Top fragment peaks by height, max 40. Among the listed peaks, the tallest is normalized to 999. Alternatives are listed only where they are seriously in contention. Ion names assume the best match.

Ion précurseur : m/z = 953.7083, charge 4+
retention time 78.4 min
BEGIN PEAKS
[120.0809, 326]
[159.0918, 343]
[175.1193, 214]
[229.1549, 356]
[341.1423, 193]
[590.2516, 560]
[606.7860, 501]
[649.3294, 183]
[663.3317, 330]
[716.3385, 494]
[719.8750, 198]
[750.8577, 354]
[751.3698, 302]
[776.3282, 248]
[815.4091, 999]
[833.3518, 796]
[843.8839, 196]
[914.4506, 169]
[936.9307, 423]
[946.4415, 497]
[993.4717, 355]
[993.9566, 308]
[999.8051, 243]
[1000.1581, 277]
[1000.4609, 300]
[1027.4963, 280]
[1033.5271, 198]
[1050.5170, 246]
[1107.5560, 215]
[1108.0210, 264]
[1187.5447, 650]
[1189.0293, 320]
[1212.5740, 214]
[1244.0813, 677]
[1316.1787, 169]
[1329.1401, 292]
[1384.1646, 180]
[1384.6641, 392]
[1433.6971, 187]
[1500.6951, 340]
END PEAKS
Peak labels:
159.0918 → immonium W
175.1193 → y1
590.2516 → y5
606.7860 → b11^2
663.3317 → b12^2
716.3385 → b6
719.8750 → b13^2
750.8577 → y13^2
776.3282 → y6
815.4091 → b7
833.3518 → y7
843.8839 → y15^2
936.9307 → y16^2
946.4415 → y8
993.4717 → y17^2
999.8051 → y26^3
1027.4963 → b9
1187.5447 → y20^2
1212.5740 → b11
1244.0813 → y21^2
1329.1401 → y23^2
1384.1646 → b24^2
1384.6641 → y24-17^2
1433.6971 → b25^2
1500.6951 → y13
Call: VM[Oxidation]RPTDVPDQGLLC[Carbamidomethyl]DLLWADPDKDVLGWGENDR
Estimated probability: 99%
Modifications: oxidation on M2 and carbamidomethylation on C14
Chemical formula: C165H255N45O55S2
Theoretical neutral mass: 3810.7982 Da
Precursor mass error: +1.6 ppm
Measured neutral mass: 3810.804 Da

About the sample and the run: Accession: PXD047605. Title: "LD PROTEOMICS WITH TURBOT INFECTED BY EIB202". Species of origin: Scophthalmus maximus. The sample: material: liver lipid droplets; time: 48 hours post-injection; treatment: PBS injection (control). Proteins were cut into peptides with trypsin. Setup: Q Exactive HF, HCD.